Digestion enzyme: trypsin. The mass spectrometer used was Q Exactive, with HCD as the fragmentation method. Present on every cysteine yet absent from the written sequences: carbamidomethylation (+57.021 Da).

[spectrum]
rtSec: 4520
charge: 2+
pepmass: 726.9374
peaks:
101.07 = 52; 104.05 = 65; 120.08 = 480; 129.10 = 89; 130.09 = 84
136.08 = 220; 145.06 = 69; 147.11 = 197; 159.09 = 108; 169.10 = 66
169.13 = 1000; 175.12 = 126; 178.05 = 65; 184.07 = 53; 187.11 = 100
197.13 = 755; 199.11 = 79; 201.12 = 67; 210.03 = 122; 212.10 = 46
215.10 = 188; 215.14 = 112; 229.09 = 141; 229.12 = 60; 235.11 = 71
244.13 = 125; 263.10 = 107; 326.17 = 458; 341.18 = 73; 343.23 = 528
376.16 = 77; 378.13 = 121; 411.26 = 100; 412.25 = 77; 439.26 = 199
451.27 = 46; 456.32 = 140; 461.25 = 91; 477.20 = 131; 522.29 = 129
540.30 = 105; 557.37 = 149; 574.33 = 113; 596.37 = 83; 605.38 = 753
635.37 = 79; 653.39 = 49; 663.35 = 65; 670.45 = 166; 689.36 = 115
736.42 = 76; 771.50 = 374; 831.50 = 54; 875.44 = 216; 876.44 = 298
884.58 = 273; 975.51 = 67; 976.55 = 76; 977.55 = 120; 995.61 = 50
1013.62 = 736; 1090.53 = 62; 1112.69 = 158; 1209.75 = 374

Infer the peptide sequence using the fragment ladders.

Neutral mass 1451.860 Da (precursor m/z 726.9374, 2+).

y series, reading in from the C-terminus, initial value water plus a proton (19.018):
y1 147.11: +128.09 = K
y3 343.23: +196.12 = a gap that fits P + V (order open)
y4 456.32: +113.09 = L/I
y5 557.37: +101.05 = T
y6 670.45: +113.08 = L/I
y7 771.50: +101.05 = T
y8 884.58: +113.08 = L/I
y9 1013.62: +129.04 = E
y10 1112.69: +99.07 = V
y11 1209.75: +97.06 = P
Delta (MH+ - last y): 243.12 = a gap that fits D + K, or G + W, or R + S (order open)

b fragments, read from the N-terminus, starting with one proton (1.007):
b2 145.06: +144.05 = a gap that fits G + S (order open)
b3 244.13: +99.07 = V
b4 341.18: +97.05 = P

Putting the steps together: [gap 144.05]VPVELTLTL[gap 196.12]K. This is not a full sequence. Leu and Ile weigh the same, so both are written L.

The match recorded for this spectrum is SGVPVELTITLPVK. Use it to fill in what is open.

144.05 Da is SG, whose residues add up to 144.053.
196.12 Da is PV, whose residues add up to 196.121.
Whole peptide: calculated 1451.860 Da, measured 1451.860.

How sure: firm, 99%
Peak annotations:
* 605.38 = y11++
* 1013.62 = y9
* 343.23 = y3
* 326.17 = int. PVE
* 771.50 = y7
* 1209.75 = y11
* 884.58 = y8
* 439.26 = int. PVEL
* 147.11 = y1
* 670.45 = y6
* 1112.69 = y10
* 557.37 = y5
* 456.32 = y4
* 244.13 = b3
* 540.30 = int. PVELT
* 411.26 = int. TLPV
* 129.10 = y1-H2O
* 130.09 = y1-NH3
* 596.37 = y11-H2O++
* 341.18 = b4
* 145.06 = b2
* 995.61 = y9-H2O
* 653.39 = int. PVELTI